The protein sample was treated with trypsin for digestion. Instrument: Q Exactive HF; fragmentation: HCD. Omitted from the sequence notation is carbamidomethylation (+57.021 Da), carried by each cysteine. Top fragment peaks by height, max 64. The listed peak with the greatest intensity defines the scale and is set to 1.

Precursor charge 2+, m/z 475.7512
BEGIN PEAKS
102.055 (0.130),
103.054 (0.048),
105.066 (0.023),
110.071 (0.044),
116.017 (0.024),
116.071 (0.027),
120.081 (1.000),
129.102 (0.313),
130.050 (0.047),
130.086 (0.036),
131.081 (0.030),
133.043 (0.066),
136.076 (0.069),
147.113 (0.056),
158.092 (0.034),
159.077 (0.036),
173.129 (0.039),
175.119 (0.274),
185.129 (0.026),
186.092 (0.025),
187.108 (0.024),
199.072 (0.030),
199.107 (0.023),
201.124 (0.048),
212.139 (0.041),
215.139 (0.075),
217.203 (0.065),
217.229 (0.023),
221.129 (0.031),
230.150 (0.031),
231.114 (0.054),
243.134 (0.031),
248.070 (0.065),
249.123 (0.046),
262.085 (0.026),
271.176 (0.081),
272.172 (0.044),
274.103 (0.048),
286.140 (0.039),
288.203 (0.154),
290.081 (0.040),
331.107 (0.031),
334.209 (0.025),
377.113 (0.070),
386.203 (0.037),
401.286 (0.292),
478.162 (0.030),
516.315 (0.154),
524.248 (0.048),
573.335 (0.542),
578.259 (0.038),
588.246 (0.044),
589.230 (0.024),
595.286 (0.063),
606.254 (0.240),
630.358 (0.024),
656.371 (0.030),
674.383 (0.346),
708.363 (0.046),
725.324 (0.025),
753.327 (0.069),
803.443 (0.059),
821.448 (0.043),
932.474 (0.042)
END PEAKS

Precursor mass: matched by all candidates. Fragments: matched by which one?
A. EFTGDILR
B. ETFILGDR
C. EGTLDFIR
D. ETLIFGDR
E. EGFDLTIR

The answer is A. The matched b and y ions number 7 for A, 3 for B, 3 for C, 2 for D and 3 for E.

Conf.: 99%
Interpreted peaks:
102.055 a1
120.081 immonium F
131.081 int TG-CO
158.092 y1-NH3
159.077 int TG
175.119 y1
249.123 a2
271.176 y2-NH3
274.103 int TGD
286.140 int GDI
288.203 y2
401.286 y3
516.315 y4
573.335 y5
656.371 y6-H2O
674.383 y6
803.443 y7-H2O
821.448 y7